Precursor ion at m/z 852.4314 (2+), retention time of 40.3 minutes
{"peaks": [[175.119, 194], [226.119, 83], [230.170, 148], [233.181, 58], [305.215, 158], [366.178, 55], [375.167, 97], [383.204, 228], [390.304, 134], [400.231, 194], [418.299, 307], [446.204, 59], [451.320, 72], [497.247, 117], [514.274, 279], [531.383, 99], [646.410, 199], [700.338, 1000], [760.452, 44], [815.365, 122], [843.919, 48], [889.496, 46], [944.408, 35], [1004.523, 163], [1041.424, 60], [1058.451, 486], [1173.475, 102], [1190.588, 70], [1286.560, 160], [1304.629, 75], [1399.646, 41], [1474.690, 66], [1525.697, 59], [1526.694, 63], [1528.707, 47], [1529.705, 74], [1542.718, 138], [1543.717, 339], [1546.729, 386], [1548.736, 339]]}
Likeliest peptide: (tmtpro)-LLDNEDGENPQR [almost certain, 99%]
Calculated mass: 1702.8447 Da | Precursor mass error: +2.1 ppm | Protein: Mediator of RNA polymerase II transcription subunit 12 (MED12, Q93074) | Protein positions: 1330-1341 | Neutral mass: 1702.848 Da
Labelled peaks: y1 at 175.119, y3 at 400.231, y4 at 514.274, y6 at 700.338, y7 at 815.365, y8 at 944.408, y9 at 1058.451, y10 at 1173.475, y11 at 1286.560, b1 at 418.299, b2 at 531.383, b3 at 646.410, b4 at 760.452, b5 at 889.496, b6 at 1004.523, b8 at 1190.588, b9 at 1304.629, y3-NH3 at 383.204, y4-NH3 at 497.247, y9-NH3 at 1041.424, a1 at 390.304, parent-NH3++ at 843.919, internal PQ at 226.119, intact tag at 305.215

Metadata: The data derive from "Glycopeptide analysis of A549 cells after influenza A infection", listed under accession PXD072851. Conditions of this sample: organism: Homo sapiens; influenza A virus; strain: A549; material: cells; fraction: F13. Proteins were digested with trypsin. Ion dissociation was performed by HCD.